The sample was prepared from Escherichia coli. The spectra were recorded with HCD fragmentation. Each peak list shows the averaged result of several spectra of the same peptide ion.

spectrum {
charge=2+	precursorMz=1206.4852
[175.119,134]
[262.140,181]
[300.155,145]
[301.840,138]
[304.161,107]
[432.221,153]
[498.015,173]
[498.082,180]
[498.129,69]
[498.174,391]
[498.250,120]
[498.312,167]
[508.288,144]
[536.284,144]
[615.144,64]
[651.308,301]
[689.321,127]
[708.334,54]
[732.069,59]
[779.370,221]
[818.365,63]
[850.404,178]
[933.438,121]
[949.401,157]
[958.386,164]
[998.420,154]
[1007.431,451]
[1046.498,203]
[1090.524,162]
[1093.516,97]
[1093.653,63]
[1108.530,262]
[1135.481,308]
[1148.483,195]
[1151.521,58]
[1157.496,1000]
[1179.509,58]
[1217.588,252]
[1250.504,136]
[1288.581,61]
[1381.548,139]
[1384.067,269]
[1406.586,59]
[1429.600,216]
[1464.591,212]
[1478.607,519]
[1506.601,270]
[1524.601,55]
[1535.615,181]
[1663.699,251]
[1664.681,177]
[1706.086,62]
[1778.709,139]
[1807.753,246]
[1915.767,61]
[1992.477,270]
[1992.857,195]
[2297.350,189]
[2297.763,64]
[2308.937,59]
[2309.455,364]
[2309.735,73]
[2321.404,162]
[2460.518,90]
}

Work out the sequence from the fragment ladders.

The precursor, m/z 1206.4852 with charge state 2+, has neutral mass 2410.956 Da.

y-ion ladder, read starting at the C-terminus, from H2O plus a proton (19.018):
y1 175.119: +156.101 = R
y2 304.161: +129.042 = E
y3 432.221: +128.060 = Q
y5 689.321: +257.100 = possibly A + W, or E + Q (order not shown)
y6 818.365: +129.044 = E
y7 949.401: +131.036 = M
y8 1135.481: +186.080 = W
y9 1250.504: +115.023 = D
y10 1381.548: +131.044 = M
Difference between MH+ and the last y ion: 1030.42 = an unread stretch

b series, reading in from the N-terminus, initial value a proton (1.007):
b? 300.155: +299.148 = possibly L/I + W (order not shown)
b? 536.284: +236.129 = possibly H + V (order not shown)
b? 651.308: +115.024 = D
b? 708.334: +57.026 = G
b? 779.370: +71.036 = A
b? 850.404: +71.034 = A

From b 850.404, y 1381.548 and the neutral mass: 181.02 = T(+79.97)

The steps fix [299.148][236.129]DGAAT[Phospho]MDWME[257.100]QER, where a mass stands for residues that they leave open.

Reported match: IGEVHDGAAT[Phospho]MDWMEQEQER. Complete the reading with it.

IGE accounts for the 299.148 gap (calc. 299.148).
VH accounts for the 236.129 gap (calc. 236.127).
QE accounts for the 257.100 gap (calc. 257.101).
The peptide's calculated mass is 2410.956 Da.

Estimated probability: 99%
Interpreted peaks: 175.119: y1+, 304.161: y2+, 432.221: y3+, 689.321: y5+, 818.365: y6+, 949.401: y7+, 1135.481: y8+, 1250.504: y9+, 1381.548: y10+, 300.155: b3+, 536.284: b5+, 651.308: b6+, 708.334: b7+, 779.370: b8+, 850.404: b9+, 1464.591: y11-H3PO4+, 1535.615: y12-H3PO4+, 1663.699: y14-H3PO4+, 1778.709: y15-H3PO4+, 1915.767: y16-H3PO4+, 958.386: y16-H3PO4++, 933.438: b10-H3PO4+, 1179.509: b12-H3PO4+, 508.288: a5+, 1157.496: p-H3PO4++, 1664.681: y14-H3PO4+ isotope